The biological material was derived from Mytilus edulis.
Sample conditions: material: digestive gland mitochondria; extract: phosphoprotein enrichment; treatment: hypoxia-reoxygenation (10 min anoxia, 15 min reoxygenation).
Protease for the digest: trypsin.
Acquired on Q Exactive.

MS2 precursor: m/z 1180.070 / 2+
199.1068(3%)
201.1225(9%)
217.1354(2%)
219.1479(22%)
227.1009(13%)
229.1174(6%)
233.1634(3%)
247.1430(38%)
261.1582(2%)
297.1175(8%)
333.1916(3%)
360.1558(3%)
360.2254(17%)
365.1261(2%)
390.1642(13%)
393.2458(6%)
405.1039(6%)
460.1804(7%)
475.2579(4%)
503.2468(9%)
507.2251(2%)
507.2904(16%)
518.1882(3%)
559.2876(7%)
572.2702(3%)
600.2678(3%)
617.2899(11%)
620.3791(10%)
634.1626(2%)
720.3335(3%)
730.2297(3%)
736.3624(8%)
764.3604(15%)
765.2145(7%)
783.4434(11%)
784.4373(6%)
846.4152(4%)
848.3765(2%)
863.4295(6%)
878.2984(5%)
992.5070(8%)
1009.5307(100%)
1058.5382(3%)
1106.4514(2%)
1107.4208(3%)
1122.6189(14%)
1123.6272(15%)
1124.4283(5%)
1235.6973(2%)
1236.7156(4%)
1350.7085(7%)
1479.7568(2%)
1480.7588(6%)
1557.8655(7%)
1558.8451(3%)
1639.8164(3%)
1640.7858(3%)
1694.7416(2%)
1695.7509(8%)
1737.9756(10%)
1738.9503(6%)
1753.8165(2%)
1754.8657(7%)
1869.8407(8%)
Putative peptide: VFIMDNC[Carbamidomethyl]EDLIPEYLNFVK 0.99
Modified residues: carbamidomethylation on C7 | Calculated monoisotopic mass: 2358.1276 Da | Matched intensity: 72% | Cleavages seen: 13 of 18 | Protein match: HSP90A (MEDL_57432, A0A8S3UNI6) | Location: 617-635 | Protein's organism: Mytilus edulis | Residues whose order the peaks leave open: V1-F2, M4-D5, P12-E13, F17-K19
Assigned peaks:
mz,ion
393.2458,y3+
507.2904,y4+
620.3791,y5+
783.4434,y6+
1009.5307,y8+
1122.6189,y9+
1235.6973,y10+
1350.7085,y11+
1479.7568,y12+
1639.8164,y13+
1753.8165,y14+
247.1430,b2+
360.2254,b3+
720.3335,b6+
1124.4283,b9+
992.5070,y8-NH3+
1107.4208,b9-NH3+
219.1479,a2+
199.1068,internal-PE-CO
201.1225,internal-DL-CO
227.1009,internal-PE
229.1174,internal-DL
233.1634,internal-FI-CO
261.1582,internal-FI
360.1558,internal-IMD
390.1642,internal-PEY
405.1039,internal-C[Carbamidomethyl]ED
503.2468,internal-IPEY
507.2251,internal-FIMD
518.1882,internal-C[Carbamidomethyl]EDL
617.2899,internal-PEYLN
764.3604,internal-PEYLNF
1123.6272,y9+ M+1